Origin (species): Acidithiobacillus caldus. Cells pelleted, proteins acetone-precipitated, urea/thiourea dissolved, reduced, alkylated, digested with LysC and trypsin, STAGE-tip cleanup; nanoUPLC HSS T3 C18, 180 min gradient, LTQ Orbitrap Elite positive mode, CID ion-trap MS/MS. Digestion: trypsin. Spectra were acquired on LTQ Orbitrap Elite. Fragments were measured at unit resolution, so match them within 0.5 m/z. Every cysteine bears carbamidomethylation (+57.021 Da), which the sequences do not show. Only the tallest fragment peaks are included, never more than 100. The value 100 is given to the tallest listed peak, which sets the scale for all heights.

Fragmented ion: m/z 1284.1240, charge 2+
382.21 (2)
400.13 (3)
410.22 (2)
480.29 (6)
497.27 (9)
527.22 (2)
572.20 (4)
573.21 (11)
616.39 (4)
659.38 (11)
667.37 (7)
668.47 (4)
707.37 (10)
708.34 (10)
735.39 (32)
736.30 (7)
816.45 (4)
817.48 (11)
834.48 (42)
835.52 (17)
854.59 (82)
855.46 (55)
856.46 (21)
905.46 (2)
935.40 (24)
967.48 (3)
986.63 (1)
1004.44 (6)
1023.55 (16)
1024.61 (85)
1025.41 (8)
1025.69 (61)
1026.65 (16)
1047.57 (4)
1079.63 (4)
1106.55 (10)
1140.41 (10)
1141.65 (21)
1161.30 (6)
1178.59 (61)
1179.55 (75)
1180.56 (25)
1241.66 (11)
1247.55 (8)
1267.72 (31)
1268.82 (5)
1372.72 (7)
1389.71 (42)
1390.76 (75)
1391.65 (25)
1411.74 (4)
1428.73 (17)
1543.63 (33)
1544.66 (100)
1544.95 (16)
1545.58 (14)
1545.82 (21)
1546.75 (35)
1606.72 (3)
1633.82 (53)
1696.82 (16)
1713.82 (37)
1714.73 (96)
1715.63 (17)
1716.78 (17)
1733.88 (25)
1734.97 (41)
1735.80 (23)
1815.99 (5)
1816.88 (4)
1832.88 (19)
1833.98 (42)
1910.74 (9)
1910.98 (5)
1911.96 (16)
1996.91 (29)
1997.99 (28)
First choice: ATFDHYVTSGVSYDGLPVSNVPNK (confident, 99%)
Mods: none; Molecular formula: C115H171N29O38; Intensity explained: 43%; Bond coverage: 12 of 23; Precursor neutral mass: 2566.233 Da; Order taken from the database: A1-H5, S12-Y13, P17-S19, N20-K24
Marked peaks:
572.20,b(5)
707.37,a(6)
735.39,b(6)
736.30,b(6) 13C
816.45,b(7)-H2O
834.48,b(7)
835.52,b(7) 13C
854.59,y(8)
855.46,y(8) 13C
935.40,b(8)
967.48,y(9)
1004.44,b(9)-H2O
1024.61,y(10)
1025.41,y(10) 13C
1079.63,b(10)
1178.59,b(11)
1247.55,b(12)-H2O
1372.72,y(13)-NH3
1389.71,y(13)
1411.74,b(13)-NH3
1428.73,b(13)
1543.63,b(14)
1545.82,y(15)
1696.82,b(16)-NH3
1713.82,b(16)
1733.88,y(17)
1815.99,y(18)-NH3
1816.88,y(18)-NH3 13C
1832.88,y(18)
1996.91,b(19)
1997.99,b(19) 13C